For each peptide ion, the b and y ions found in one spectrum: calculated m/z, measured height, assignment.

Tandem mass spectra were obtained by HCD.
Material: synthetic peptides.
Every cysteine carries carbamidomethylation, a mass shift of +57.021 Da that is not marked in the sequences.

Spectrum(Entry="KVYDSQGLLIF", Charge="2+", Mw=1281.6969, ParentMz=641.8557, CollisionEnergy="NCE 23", peaks=[(166.086,190,"y1"),(228.171,10,"b2"),(279.170,330,"y2"),(389.690,10,"b7^2"),(391.234,20,"b3"),(392.254,40,"y3"),(446.232,170,"b8^2"),(502.774,510,"b9^2"),(506.261,30,"b4"),(559.316,260,"b10^2"),(721.352,30,"b6"),(778.373,50,"b7"),(891.457,330,"b8"),(892.477,90,"y8"),(1004.541,1000,"b9"),(1117.625,200,"b10")])

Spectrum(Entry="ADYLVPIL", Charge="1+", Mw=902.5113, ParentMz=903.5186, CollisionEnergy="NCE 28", peaks=[(245.186,50,"y2"),(342.239,1000,"y3"),(350.135,840,"b3"),(441.307,90,"y4"),(463.219,790,"b4"),(562.287,260,"b5"),(659.340,20,"b6")])

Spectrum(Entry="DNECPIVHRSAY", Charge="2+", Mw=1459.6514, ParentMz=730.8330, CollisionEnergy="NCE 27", peaks=[(182.081,30,"y1"),(230.077,280,"b2"),(359.120,480,"b3"),(423.235,10,"y7^2"),(471.761,220,"y8^2"),(496.251,250,"y4"),(519.150,200,"b4"),(551.777,390,"y9^2"),(561.261,110,"b9^2"),(604.777,120,"b10^2"),(616.203,20,"b5"),(616.298,130,"y10^2"),(633.310,580,"y5"),(640.296,290,"b11^2"),(673.320,260,"y11^2"),(729.287,70,"b6"),(732.379,330,"y6"),(828.356,60,"b7"),(845.463,80,"y7"),(942.516,1000,"y8"),(965.415,60,"b8"),(1102.546,140,"y9"),(1121.516,20,"b9"),(1231.589,30,"y10")])

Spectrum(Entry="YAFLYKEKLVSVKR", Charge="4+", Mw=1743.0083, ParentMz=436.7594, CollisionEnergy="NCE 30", peaks=[(175.119,120,"y1"),(235.108,240,"b2"),(245.161,60,"y4^2"),(294.695,90,"y5^2"),(303.214,70,"y2"),(351.237,70,"y6^2"),(362.905,20,"y9^3"),(382.176,40,"b3"),(402.282,70,"y3"),(415.285,50,"y7^2"),(417.259,160,"y10^3"),(454.954,300,"y11^3"),(479.806,80,"y8^2"),(489.314,460,"y4"),(495.260,10,"b4"),(503.977,1000,"y12^3"),(527.656,780,"y13^3"),(543.853,240,"y9^2"),(588.383,230,"y5"),(625.385,550,"y10^2"),(671.874,10,"b11^2"),(681.927,350,"y11^2"),(701.467,80,"y6"),(755.461,30,"y12^2"),(829.562,30,"y7"),(958.604,50,"y8")])

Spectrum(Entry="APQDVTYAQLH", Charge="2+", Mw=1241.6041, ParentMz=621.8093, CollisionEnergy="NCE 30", peaks=[(156.077,740,"y1"),(169.097,260,"b2"),(269.161,320,"y2"),(297.156,80,"b3"),(397.219,120,"y3"),(412.183,280,"b4"),(468.257,290,"y4"),(511.251,170,"b5"),(586.291,1000,"y10^2"),(612.299,30,"b6"),(631.320,270,"y5"),(732.367,590,"y6"),(775.362,60,"b7"),(831.436,270,"y7"),(946.463,450,"y8"),(974.458,50,"b9"),(1074.521,190,"y9"),(1087.542,30,"b10")])

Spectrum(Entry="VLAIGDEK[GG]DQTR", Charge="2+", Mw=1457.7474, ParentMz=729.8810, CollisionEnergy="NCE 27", peaks=[(175.119,30,"y1"),(213.160,350,"b2"),(276.167,40,"y2"),(284.197,580,"b3"),(397.281,60,"b4"),(404.225,70,"y3"),(454.302,10,"b5"),(503.233,20,"y7^2"),(519.252,80,"y4"),(531.744,140,"y8^2"),(569.329,20,"b6"),(588.286,380,"y9^2"),(623.805,530,"y10^2"),(680.347,190,"y11^2"),(698.372,20,"b7"),(761.390,90,"y5"),(890.433,130,"y6"),(940.510,20,"b8"),(1005.460,160,"y7"),(1055.537,20,"b9"),(1062.481,1000,"y8"),(1175.565,280,"y9"),(1246.602,340,"y10"),(1284.643,10,"b11"),(1359.686,10,"y11")])

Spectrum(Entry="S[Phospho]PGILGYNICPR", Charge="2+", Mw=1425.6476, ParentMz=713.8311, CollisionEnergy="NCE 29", peaks=[(175.119,60,"y1"),(265.058,120,"b2"),(272.172,150,"y2"),(322.080,140,"b3"),(432.202,120,"y3"),(435.164,130,"b4"),(496.753,30,"y8^2"),(545.286,60,"y4"),(553.295,50,"y9^2"),(630.332,60,"y11^2"),(659.329,170,"y5"),(822.393,200,"y6"),(879.414,950,"y7"),(992.498,1000,"y8"),(1105.582,330,"y9"),(1162.604,80,"y10")])

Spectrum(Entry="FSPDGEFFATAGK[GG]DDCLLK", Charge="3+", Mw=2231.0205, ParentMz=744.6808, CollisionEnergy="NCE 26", peaks=[(147.113,113,"y1"),(235.108,321,"b2"),(260.197,38,"y2"),(503.255,38,"y7^2"),(531.766,113,"y8^2"),(533.312,76,"y4"),(567.285,76,"y9^2"),(617.808,76,"y10^2"),(726.861,57,"y12^2"),(763.365,151,"y6"),(800.395,94,"y13^2"),(893.427,189,"y15^2"),(950.941,208,"y16^2"),(999.467,1000,"y17^2"),(1042.983,113,"y18^2"),(1062.525,226,"y8"),(1133.562,113,"y9"),(1234.610,151,"y10"),(1305.647,76,"y11")])

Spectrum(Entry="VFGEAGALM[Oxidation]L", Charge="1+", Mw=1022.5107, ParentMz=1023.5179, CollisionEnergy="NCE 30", peaks=[(247.144,130,"b2"),(279.137,1000,"y2"),(304.166,120,"b3"),(392.221,570,"y3"),(433.208,120,"b4"),(463.258,90,"y4"),(504.245,80,"b5"),(520.280,140,"y5"),(561.267,130,"b6"),(591.317,190,"y6"),(632.304,480,"b7"),(745.388,250,"b8"),(777.381,50,"y8"),(892.423,80,"b9"),(924.450,30,"y9")])

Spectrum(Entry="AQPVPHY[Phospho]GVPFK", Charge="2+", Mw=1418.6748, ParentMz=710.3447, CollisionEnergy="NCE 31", peaks=[(147.113,100,"y1"),(200.103,500,"b2"),(294.181,50,"y2"),(297.156,120,"b3"),(391.234,220,"y3"),(396.224,60,"b4"),(464.210,60,"y7^2"),(512.736,1000,"y8^2"),(547.324,20,"y5"),(562.270,30,"y9^2"),(610.797,430,"y10^2"),(790.354,80,"y6"),(927.412,60,"y7"),(1024.465,940,"y8"),(1029.455,90,"b9"),(1123.534,30,"y9"),(1220.586,410,"y10"),(1273.577,10,"b11")])